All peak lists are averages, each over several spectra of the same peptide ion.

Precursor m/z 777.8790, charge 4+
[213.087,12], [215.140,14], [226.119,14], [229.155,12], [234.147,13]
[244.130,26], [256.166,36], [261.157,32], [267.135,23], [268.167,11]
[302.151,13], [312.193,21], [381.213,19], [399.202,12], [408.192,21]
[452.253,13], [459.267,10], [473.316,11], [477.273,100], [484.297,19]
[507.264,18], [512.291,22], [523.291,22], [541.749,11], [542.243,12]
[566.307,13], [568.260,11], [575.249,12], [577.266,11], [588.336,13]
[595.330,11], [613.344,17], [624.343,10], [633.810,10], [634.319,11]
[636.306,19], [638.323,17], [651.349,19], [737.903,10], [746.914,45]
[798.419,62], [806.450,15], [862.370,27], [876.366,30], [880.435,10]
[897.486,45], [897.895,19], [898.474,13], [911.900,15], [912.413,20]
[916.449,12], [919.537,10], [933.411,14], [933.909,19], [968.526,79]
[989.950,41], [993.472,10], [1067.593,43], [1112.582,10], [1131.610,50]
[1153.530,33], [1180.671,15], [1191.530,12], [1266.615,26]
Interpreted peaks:
mz,ion
256.17,b3+
408.19,y4+
507.26,y5+
636.31,y6+
880.44,y24+++
993.47,y9+
Best hit: LAAITDWTAEN[Deamidated]VHHAIQATADELEVGM[Oxidation]GK - low

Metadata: The sample derives from Escherichia coli. Fragmentation = HCD.